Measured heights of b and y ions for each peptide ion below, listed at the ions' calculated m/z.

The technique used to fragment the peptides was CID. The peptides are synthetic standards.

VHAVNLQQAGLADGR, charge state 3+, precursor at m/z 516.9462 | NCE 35
[
588.3100, int 1000 y6
481.2643, int 948 b9^2
418.2045, int 582 y4
445.7458, int 541 b8^2
566.3171, int 497 b11^2
659.3471, int 467 y7
659.3491, int 467 b13^2
381.7165, int 315 b7^2
601.8356, int 268 b12^2
787.4057, int 265 y8
347.1674, int 230 y3
531.2885, int 175 y5
394.2065, int 148 y8^2
762.4257, int 138 b7
458.2358, int 115 y9^2
317.6872, int 104 b6^2
634.3671, int 90 b6
232.1404, int 84 y2
330.1772, int 73 y7^2
407.2401, int 62 b4
509.7751, int 50 b10^2
571.7993, int 49 y11^2
890.4843, int 42 b8
266.1479, int 34 y5^2
521.2831, int 31 b5
687.8599, int 24 b14^2
1018.5428, int 23 b10
237.1346, int 21 b2
656.8521, int 19 y13^2
294.6586, int 19 y6^2
175.1190, int 19 y1
308.1717, int 14 b3
961.5214, int 13 b9
261.1452, int 13 b5^2
621.3335, int 11 y12^2
725.3815, int 10 y14^2
204.1237, int 5 b4^2
915.4643, int 5 y9
174.0873, int 1 y3^2
1028.5483, int 1 y10
1131.6270, int 1 b11
]

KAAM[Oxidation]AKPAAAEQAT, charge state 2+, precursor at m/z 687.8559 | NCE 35
[
628.3268, int 1000 b13^2
592.8082, int 350 b12^2
617.3439, int 285 b6
758.3679, int 263 y8
1056.5507, int 158 b11
927.5081, int 136 b10
856.4709, int 122 b9
528.7789, int 108 b11^2
489.2490, int 85 b5
785.4338, int 59 b8
1246.6096, int 57 y13
418.2119, int 35 b4
886.4629, int 34 y9
588.2899, int 34 y12^2
464.2577, int 30 b10^2
1175.5725, int 29 y12
319.1612, int 24 y3
957.5000, int 24 y10
1184.6093, int 19 b12
590.2780, int 18 y6
623.8085, int 15 y13^2
661.3151, int 15 y7
271.1765, int 14 b3
200.1394, int 11 b2
1104.5354, int 10 y11
428.7391, int 9 b9^2
479.2536, int 8 y10^2
393.2206, int 7 b8^2
714.3967, int 4 b7
1255.6464, int 1 b13
]

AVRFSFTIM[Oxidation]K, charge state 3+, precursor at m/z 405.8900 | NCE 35
[
508.2799, int 1000 y4
523.2786, int 667 y8^2
354.6950, int 520 b6^2
254.6436, int 304 y4^2
328.1778, int 232 y5^2
561.3143, int 209 b5
281.1608, int 182 b5^2
294.1482, int 177 y2
708.3828, int 161 b6
655.3484, int 148 y5
535.2786, int 103 b9^2
572.8128, int 91 y9^2
474.2823, int 79 b4
171.1128, int 79 b2
327.2139, int 46 b3
147.1128, int 40 y1
147.5777, int 40 y2^2
461.7609, int 37 b8^2
204.1198, int 32 y3^2
371.6938, int 20 y6^2
809.4304, int 19 b7
445.2280, int 16 y7^2
237.6448, int 15 b4^2
407.2323, int 12 y3
742.3804, int 7 y6
164.1106, int 3 b3^2
889.4488, int 2 y7
922.5145, int 2 b8
]

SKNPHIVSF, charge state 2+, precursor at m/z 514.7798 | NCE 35
[
776.4413, int 1000 b7
253.1183, int 863 y2
432.2403, int 829 b8^2
677.3729, int 579 b6
699.3824, int 473 y6
813.4254, int 458 y7
216.1343, int 353 b2
602.3297, int 343 y5
388.7243, int 340 b7^2
564.2889, int 296 b5
330.1772, int 240 b3
166.0863, int 220 y1
352.1867, int 167 y3
339.1901, int 102 b6^2
465.2708, int 101 y4
863.4734, int 101 b8
471.2638, int 86 y8^2
407.2163, int 74 y7^2
350.1949, int 48 y6^2
427.2299, int 29 b4
282.6481, int 11 b5^2
214.1186, int 5 b4^2
941.5203, int 3 y8
]

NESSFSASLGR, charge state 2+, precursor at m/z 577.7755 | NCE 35
[
911.4581, int 1000 y9
737.3940, int 832 y7
590.3256, int 521 y6
244.0928, int 449 b2
824.4261, int 446 y8
503.2936, int 356 y5
432.2565, int 310 y4
456.2327, int 194 y9^2
369.2007, int 178 y7^2
418.1569, int 152 b4
520.7540, int 149 y10^2
331.1248, int 142 b3
345.2245, int 100 y3
565.2253, int 86 b5
232.1404, int 86 y2
652.2573, int 50 b6
923.4105, int 50 b9
723.2944, int 50 b7
810.3264, int 35 b8
175.1190, int 26 y1
980.4319, int 13 b10
412.7167, int 9 y8^2
252.1505, int 5 y5^2
1040.5007, int 5 y10
]

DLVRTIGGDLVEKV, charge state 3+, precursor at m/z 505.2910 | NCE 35
[
643.3774, int 1000 y12^2
698.4196, int 558 b6
698.8934, int 558 b13^2
474.2922, int 447 y4
816.4462, int 371 y8
520.7904, int 246 b10^2
349.7134, int 244 b6^2
229.1183, int 229 b2
570.3246, int 225 b11^2
634.8459, int 208 b12^2
593.8431, int 203 y11^2
375.2238, int 199 y3
699.9194, int 176 y13^2
927.4894, int 108 b9
408.7267, int 107 y8^2
585.3355, int 106 b5
464.2484, int 100 b9^2
587.3763, int 73 y5
328.1867, int 66 b3
378.2242, int 62 b7^2
294.1918, int 56 y5^2
246.1812, int 55 y2
484.2878, int 53 b4
759.4247, int 52 y7
1040.5735, int 52 b10
755.4410, int 42 b7
465.2687, int 41 y9^2
1268.6844, int 33 b12
380.2160, int 32 y7^2
812.4625, int 31 b8
702.4033, int 24 y6
293.1714, int 23 b5^2
406.7349, int 21 b8^2
1139.6418, int 21 b11
351.7053, int 20 y6^2
929.5302, int 14 y9
237.6497, int 8 y4^2
242.6475, int 6 b4^2
515.7926, int 5 y10^2
1030.5779, int 1 y10
1285.7474, int 1 y12
]